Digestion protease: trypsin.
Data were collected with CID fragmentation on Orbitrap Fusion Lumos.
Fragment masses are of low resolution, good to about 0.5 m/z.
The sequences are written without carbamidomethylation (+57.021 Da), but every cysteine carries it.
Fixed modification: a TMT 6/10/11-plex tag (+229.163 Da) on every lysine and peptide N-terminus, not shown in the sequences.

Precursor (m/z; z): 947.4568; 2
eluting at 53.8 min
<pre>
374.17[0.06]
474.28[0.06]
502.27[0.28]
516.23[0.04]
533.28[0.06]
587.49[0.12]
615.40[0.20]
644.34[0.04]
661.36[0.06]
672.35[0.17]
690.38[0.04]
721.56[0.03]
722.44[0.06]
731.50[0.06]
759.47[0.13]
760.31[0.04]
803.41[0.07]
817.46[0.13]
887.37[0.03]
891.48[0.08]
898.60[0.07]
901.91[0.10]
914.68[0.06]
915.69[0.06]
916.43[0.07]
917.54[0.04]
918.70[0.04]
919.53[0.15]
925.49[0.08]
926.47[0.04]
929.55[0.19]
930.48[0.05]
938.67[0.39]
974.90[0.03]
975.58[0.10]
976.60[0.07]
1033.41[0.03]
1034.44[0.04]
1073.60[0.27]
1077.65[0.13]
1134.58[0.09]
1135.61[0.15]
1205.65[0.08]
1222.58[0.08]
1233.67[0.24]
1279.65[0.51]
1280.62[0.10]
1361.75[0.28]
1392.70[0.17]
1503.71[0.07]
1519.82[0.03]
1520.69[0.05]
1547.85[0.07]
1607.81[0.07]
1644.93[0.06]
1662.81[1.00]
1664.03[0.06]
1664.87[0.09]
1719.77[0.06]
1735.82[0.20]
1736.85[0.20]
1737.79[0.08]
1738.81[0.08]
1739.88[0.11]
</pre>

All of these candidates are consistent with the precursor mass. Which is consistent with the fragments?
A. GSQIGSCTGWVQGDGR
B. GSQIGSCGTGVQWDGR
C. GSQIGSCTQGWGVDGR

B: GSQIGSCGTGVQWDGR.

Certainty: 99%
Assignments:
  533.28 y4
  661.36 y5
  817.46 y7
  975.58 y9
  1135.61 y10
  1222.58 y11
  1279.65 y12
  1392.70 y13
  1520.69 y14
  1607.81 y15
  374.17 b2
  502.27 b3
  615.40 b4
  672.35 b5
  759.47 b6
  919.53 b7
  1077.65 b9
  1134.58 b10
  1233.67 b11
  1361.75 b12
  1547.85 b13
  1662.81 b14
  1719.77 b15
  516.23 y4-NH3
  644.34 y5-NH3
  1503.71 y14-NH3
  1644.93 b14-H2O
  474.28 a3
  587.49 a4
  731.50 a6
  891.48 a7
  1519.82 a13
  938.67 parent-H2O^2+
  1280.62 y12 iso1